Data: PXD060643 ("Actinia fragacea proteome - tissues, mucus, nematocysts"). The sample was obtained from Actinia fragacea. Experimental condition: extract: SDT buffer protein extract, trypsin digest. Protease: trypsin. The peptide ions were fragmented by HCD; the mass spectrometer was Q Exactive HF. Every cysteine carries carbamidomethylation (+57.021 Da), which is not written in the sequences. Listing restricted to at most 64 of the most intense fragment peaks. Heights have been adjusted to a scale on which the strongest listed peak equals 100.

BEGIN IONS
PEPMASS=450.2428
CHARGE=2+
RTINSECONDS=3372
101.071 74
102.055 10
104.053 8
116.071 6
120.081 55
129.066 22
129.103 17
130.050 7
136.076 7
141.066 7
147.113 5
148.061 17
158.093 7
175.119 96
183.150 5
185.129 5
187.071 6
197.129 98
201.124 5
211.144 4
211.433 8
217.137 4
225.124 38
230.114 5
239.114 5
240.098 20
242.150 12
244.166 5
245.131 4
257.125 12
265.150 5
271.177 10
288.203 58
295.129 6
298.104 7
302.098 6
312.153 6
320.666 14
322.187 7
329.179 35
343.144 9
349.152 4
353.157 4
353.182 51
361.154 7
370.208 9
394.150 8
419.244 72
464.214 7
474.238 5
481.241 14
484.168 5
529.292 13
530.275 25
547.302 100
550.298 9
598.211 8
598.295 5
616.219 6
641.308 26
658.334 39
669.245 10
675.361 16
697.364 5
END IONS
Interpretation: (pyro)-QLQQMLR
Estimated probability: 0.99
Other possibilities: n/a
Formula: C38H66N12O11S; Theoretical neutral mass: 898.4695 Da; Source protein: Rootletin-like isoform X1 (LOC116290534, A0A6P8HCS5); Protein positions: 1873-1879; Neutral mass: 898.471 Da
Labelled peaks:
175.119	y1
288.203	y2
419.244	y3
547.302	y4
675.361	y5
225.124	b2
353.182	b3
481.241	b4
158.093	y1-NH3
271.177	y2-NH3
529.292	y4-H2O
530.275	y4-NH3
658.334	y5-NH3
464.214	b4-NH3
197.129	a2
217.137	internal ML-CO
242.150	internal LQ
245.131	internal ML
257.125	internal QQ
370.208	internal LQQ
101.071	imm. Q
104.053	imm. M